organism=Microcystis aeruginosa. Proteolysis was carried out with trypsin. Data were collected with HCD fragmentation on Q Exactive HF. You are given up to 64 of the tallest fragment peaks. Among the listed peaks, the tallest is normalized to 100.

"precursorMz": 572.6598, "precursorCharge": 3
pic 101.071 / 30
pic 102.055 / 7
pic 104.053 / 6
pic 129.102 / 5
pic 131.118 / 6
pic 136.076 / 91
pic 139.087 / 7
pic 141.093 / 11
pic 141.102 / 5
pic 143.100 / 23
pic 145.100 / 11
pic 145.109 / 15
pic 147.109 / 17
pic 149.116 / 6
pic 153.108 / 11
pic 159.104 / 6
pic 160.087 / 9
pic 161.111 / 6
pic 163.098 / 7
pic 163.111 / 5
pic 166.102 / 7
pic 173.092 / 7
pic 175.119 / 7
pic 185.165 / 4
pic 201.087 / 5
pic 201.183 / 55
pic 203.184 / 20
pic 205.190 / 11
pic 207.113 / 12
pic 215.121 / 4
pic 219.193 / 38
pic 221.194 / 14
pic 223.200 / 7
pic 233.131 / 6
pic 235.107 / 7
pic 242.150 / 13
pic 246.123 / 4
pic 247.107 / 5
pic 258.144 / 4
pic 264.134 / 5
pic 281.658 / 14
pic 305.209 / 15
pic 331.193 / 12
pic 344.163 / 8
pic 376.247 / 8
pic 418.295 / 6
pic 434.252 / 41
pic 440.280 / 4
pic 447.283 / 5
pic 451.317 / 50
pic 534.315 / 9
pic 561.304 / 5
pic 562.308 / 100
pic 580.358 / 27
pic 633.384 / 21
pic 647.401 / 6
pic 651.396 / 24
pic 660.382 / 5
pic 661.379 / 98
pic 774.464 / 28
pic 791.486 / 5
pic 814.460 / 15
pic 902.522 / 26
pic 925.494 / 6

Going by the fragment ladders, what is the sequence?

The precursor, m/z 572.6598 with charge state 3+, has neutral mass 1714.958 Da.

Starting from water plus a proton (19.018), the y series reads from the C-terminus:
y1 451.317: +432.299 = K(+304.21)
y2 580.358: +129.041 = E
y3 651.396: +71.038 = A
y4 814.460: +163.064 = Y
Going from the last y ion to the whole peptide (MH+): 901.50 = a gap, left open

b series | from N-terminus | start H+ (1.007):
b1 434.252: +433.245 = E with the terminal +304.21
b2 562.308: +128.056 = Q
b3 661.379: +99.071 = V
b4 774.464: +113.085 = L/I
b5 902.522: +128.058 = Q

Result: [+304.2054]-EQVLQYAEK[+304.2054], 1714.972 Da (calculated). Caveat: nothing in these steps tells L from I.

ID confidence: 99%
Matched peaks:
451.32 → y1
580.36 → y2
651.40 → y3
814.46 → y4
434.25 → b1
562.31 → b2
661.38 → b3
774.46 → b4
902.52 → b5
925.49 → y5-NH3
534.32 → a2
633.38 → a3
173.09 → int(AE-CO)
201.09 → int(AE)
207.11 → int(YA-CO)
235.11 → int(YA)
242.15 → int(LQ)
101.07 → immonium Q
102.06 → immonium E
136.08 → immonium Y
305.21 → cleaved tag